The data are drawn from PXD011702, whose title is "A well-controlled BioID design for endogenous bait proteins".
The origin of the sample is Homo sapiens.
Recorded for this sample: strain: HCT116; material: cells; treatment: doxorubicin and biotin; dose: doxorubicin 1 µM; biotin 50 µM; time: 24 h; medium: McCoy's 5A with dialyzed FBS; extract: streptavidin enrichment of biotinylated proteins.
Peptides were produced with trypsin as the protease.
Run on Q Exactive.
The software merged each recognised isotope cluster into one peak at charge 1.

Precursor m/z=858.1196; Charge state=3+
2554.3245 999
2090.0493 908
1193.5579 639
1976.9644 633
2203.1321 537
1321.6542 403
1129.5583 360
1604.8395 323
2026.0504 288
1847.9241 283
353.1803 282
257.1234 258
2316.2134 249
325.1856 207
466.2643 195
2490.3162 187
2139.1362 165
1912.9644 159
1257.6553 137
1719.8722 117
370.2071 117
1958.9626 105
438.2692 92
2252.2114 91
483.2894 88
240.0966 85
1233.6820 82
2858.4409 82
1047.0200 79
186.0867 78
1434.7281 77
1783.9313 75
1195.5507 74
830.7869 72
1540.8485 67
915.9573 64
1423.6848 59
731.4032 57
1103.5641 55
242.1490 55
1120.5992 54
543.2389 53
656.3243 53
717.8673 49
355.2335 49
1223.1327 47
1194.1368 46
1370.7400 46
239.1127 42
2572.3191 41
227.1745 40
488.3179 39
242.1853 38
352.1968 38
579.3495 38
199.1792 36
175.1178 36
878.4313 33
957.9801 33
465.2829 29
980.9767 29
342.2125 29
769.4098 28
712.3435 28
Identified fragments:
y_1+ +R: 175.1178
y_4+ +ISL: 488.3179
y_7+ +GGE: 731.4032
y_8+ +M[+15.9949]: 878.4313
y_10+ +PW[+31.9898]: 1193.5579
y_11+ +K: 1321.6542
y_12+ +I: 1434.7281
y_12++: 717.8673
y_14+ +GI: 1604.8395
y_15+ +D: 1719.8722
y_16+ +Q: 1847.9241
y_17+ +E: 1976.9644
y_18+ +L: 2090.0493
y_19+ +L: 2203.1321
y_20+ +L: 2316.2134
y_21++ +A: 1194.1368
b_2+ +QG: 186.0867
b_3+ +A: 257.1234
b_4+ +L: 370.2071
b_5+ +L: 483.2894
y_10-CH4SO+: 1129.5583
y_11-CH4SO+: 1257.6553
y_12-CH4SO+: 1370.7400
y_14-CH4SO+: 1540.8485
y_16-CH4SO+: 1783.9313
y_16-NH3++: 915.9573
y_17-CH4SO+: 1912.9644
y_17-H2O+: 1958.9626
y_18-CH4SO+: 2026.0504
y_19-CH4SO+: 2139.1362
y_20-CH4SO+: 2252.2114
b_3-H2O+: 239.1127
b_3-NH3+: 240.0966
b_4-H2O+: 352.1968
b_4-NH3+: 353.1803
b_5-H2O+: 465.2829
b_5-NH3+: 466.2643
b_6-NH3+: 579.3495
b_11-H2O+: 1120.5992
b_12-H2O+: 1233.6820
a_4+: 342.2125
precursor+: 2572.3191
internal LL-CO: 199.1792
internal LL: 227.1745
internal GAL: 242.1490
internal IK: 242.1853
internal GALL: 355.2335
Proposed peptide: QGALLLEQDGIIKPW[+31.9898]M[+15.9949]GGEISLR (0.90)
Mods: dioxidation on W15 and oxidation on M16; Formula: C113H186N30O36S; Mass error: +0.1 ppm; Explained intensity: 78%; From protein: Bifunctional ligase/repressor BirA (birA, P06709); Precursor neutral mass: 2571.337 Da; Order not shown by the fragments: Q1-G2, G10-I11, P14-W15, G17-E19, I20-L22